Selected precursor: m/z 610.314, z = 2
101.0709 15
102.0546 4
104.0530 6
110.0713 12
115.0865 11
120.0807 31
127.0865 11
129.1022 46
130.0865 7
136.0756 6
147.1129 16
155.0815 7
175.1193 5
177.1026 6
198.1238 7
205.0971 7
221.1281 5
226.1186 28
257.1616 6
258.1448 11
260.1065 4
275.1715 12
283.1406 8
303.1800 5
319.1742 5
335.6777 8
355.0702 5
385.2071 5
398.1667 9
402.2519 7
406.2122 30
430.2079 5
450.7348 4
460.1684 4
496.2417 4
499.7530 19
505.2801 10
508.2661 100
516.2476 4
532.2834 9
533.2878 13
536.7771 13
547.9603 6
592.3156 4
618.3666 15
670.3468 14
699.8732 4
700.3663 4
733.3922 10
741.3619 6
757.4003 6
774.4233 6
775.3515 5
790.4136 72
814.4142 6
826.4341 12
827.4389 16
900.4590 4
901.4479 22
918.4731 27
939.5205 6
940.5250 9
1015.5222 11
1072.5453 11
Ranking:
1. FGPQGDLVMQK [0.99]
Chemical formula: C54H86N14O16S
Calculated mass: 1218.6067 Da
Matched intensity: 75%
Backbone bonds with an ion: 10 of 10
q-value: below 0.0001
Organism: Cellulophaga lytica
Order taken from the database: none
Explained peaks: y1 = 147.1129; y2 = 275.1715; y3 = 406.2122; y4 = 505.2801; y5 = 618.3666; y6 = 733.3922; y7 = 790.4136; y8 = 918.4731; y9 = 1015.5222; y9++ = 508.2661; y10 = 1072.5453; y10++ = 536.7771; b2 = 205.0971; b4 = 430.2079; b8 = 814.4142; y1-H2O = 129.1022; y1-NH3 = 130.0865; y2-H2O = 257.1616; y2-NH3 = 258.1448; y8-H2O = 900.4590; y8-NH3 = 901.4479; y8-H2O++ = 450.7348; y9-NH3++ = 499.7530; a2 = 177.1026; int GP-CO = 127.0865; int GP = 155.0815; int PQ-CO = 198.1238; int PQ = 226.1186; int MQ = 260.1065; int GPQ = 283.1406; int GDLV = 385.2071; int PQGD = 398.1667; Imm-Q = 101.0709; Imm-M = 104.0530; Imm-F = 120.0807

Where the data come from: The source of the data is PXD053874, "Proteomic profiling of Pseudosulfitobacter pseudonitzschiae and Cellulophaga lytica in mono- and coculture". Species listed for the study: Cellulophaga lytica and Pseudosulfitobacter pseudonitzschiae. Cells harvested from RMAR agar plates, lysed in SDS/DTT buffer by sonication, digested using protein aggregation capture on microparticles; nano-LC (nLC1000) Orbitrap Exploris 480 data-dependent MS/MS, label-free quantification with MaxQuant. Experimental condition: material: cells from agar colonies; medium: RMAR agar (1.2% agar). Enzymatic digestion was performed using trypsin. Data were collected with HCD fragmentation on Orbitrap Exploris 480.